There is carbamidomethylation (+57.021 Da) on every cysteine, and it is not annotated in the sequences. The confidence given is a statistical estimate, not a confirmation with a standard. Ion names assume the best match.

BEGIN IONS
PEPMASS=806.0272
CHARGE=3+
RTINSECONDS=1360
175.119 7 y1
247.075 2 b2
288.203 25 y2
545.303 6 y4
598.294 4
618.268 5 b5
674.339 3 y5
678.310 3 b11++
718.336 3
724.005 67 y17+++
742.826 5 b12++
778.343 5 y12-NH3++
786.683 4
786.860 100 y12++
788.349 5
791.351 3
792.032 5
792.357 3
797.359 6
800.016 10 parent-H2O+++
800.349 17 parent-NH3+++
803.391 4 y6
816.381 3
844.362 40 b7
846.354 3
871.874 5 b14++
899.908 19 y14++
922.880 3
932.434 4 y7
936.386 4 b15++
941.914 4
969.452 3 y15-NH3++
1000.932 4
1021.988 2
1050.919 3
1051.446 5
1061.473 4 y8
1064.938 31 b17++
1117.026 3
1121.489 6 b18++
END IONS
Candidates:
- MDSQRPEPREEEEEEQELR (0.99)
Theoretical neutral mass: 2415.0608 Da; Intensity explained: 86%; Bond coverage: 10 of 18

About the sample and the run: Experimental condition: run type: standard. The data were collected using HCD fragmentation. Source: synthetic peptides.